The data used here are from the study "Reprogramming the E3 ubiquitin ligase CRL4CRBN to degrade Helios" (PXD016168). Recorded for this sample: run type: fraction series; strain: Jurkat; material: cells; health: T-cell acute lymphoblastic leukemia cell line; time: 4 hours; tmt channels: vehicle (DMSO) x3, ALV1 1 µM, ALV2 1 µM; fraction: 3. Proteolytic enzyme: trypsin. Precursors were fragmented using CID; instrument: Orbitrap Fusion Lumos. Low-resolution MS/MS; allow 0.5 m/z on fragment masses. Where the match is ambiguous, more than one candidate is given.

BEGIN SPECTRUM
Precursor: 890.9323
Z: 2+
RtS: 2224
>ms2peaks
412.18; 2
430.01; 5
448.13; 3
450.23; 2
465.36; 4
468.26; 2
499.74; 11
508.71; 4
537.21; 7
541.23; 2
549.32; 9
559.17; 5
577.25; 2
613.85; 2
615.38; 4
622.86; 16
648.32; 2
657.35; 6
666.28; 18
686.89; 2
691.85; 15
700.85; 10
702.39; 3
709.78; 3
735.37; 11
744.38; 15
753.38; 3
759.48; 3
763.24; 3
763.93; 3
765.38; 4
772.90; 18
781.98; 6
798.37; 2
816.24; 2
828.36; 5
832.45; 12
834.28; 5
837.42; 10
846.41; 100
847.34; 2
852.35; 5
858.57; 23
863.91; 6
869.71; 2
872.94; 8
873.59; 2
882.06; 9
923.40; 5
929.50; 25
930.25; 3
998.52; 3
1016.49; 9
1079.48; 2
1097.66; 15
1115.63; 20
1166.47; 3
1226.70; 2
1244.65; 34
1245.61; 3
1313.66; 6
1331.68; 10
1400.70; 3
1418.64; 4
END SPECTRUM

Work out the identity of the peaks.
537.21 y6; 666.28 y7 +E; 765.38 y8 +V; 852.35 y9 +S; 923.40 y10 +A; 1079.48 y12 +GV; 1166.47 y13 +S; 468.26 b2 +(tmt)-HT; 615.38 b3 +F; 702.39 b4 +S; 759.48 b5 +G; 858.57 b6 +V; 929.50 b7 +A; 1016.49 b8 +S; 1115.63 b9 +V; 1244.65 b10 +E; 622.86 b10^2+; 1331.68 b11 +S; 1418.64 b12 +S; 846.41 b15^2+ +SGE; 648.32 y7-H2O; 834.28 y9-H2O; 998.52 b8-H2O; 499.74 b8-H2O^2+; 1097.66 b9-H2O; 549.32 b9-H2O^2+; 1226.70 b10-H2O; 1400.70 b12-H2O; 700.85 b12-H2O^2+; 744.38 b13-H2O^2+; 772.90 b14-H2O^2+; 837.42 b15-H2O^2+; 882.06 precursor-H2O^2+; 1245.61 b10 isotope

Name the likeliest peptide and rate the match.
(tmt)-HTFSGVASVESSSGEA
Match confidence: firm

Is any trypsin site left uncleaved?
Missed sites: 0.

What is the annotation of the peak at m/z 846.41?
The ion b15^2+ gives the peak at m/z 846.41; it corresponds to the first 15 residues (HTFSGVASVESSSGE), charge 2+.